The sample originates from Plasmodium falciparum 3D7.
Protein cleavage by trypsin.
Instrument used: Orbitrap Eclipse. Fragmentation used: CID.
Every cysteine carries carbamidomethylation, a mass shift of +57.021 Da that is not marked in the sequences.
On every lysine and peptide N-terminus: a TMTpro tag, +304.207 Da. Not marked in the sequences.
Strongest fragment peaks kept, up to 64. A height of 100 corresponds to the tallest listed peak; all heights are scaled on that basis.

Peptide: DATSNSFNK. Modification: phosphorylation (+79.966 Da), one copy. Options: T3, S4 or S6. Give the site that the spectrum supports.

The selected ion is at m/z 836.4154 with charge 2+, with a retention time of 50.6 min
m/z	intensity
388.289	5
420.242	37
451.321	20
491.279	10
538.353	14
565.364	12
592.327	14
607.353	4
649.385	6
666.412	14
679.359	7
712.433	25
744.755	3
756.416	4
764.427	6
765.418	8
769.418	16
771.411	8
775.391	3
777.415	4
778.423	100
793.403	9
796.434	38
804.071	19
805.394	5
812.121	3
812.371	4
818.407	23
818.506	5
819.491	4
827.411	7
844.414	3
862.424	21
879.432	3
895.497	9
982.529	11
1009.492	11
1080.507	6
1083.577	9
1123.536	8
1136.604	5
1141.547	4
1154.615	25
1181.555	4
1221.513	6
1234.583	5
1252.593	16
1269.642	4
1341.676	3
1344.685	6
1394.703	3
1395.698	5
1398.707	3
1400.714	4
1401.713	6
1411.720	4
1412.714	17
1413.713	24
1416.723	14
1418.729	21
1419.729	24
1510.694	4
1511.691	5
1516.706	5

ion(s): b4 at 679.359, b5 at 793.403 and y4 at 879.432 | fits: S6 | does not fit: S4. b3 at 592.327, b4 at 679.359 and b5 at 793.403 can be matched with the modification on S6, but not with it on T3. Site assignment: S6 (DATSNS[+79.9663]FNK).

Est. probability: 99%
Ions assigned: 420.242 is b1, 1154.615 is y8-H3PO4, 712.433 is y3, 862.424 is b6-H3PO4, 451.321 is y1, 1252.593 is y8, 592.327 is b3, 565.364 is y2, 982.529 is y6-H3PO4, 1009.492 is b7-H3PO4, 491.279 is b2, 1083.577 is y7-H3PO4, 895.497 is y5-H3PO4, 793.403 is b5, 1123.536 is b8-H3PO4, 679.359 is b4, 827.411 is prec-H2O²⁺, 1221.513 is b8, 1080.507 is y6, 1234.583 is y8-H2O, 1181.555 is y7, 775.391 is b5-H2O, 879.432 is y4